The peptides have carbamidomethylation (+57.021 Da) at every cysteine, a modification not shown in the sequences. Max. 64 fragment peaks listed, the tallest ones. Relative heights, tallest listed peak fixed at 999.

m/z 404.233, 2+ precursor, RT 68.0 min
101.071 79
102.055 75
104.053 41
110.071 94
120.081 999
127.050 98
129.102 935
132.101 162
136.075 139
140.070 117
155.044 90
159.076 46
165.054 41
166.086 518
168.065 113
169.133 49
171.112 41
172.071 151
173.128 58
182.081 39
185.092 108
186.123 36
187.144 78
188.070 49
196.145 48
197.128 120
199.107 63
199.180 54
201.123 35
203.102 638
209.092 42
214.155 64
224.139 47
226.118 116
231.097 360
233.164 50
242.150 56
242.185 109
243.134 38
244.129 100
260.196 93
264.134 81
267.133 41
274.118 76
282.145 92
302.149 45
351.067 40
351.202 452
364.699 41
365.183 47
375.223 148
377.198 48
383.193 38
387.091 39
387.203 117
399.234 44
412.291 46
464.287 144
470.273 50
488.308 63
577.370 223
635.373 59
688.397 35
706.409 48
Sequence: TELIKGF (confidence 98%)
Formula: C38H62N8O11; Calculated monoisotopic mass: 806.4538 Da; Intensity explained: 45%; Organism: Homo sapiens
Labelled peaks: imm F 120.081, a2 203.102, y1 166.086, y3 351.202, b2 231.097, y5 577.370, y4 464.287, int. IK 242.185, imm E 102.055, y6 706.409, int. LIKG 412.291, int. EL 243.134, int. KG 186.123, y6-H2O 688.397

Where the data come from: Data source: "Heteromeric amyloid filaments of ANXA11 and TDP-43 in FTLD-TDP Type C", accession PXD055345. Origin (species): Homo sapiens. Sample details: material: prefrontal cortex, sarkosyl-insoluble filament extract; clinical group: FTLD-TDP type C; extract: sarkosyl-insoluble, chymotrypsin digest; fraction: 2. Digested with chymotrypsin. Spectra were acquired by HCD fragmentation; the instrument was Q Exactive Plus.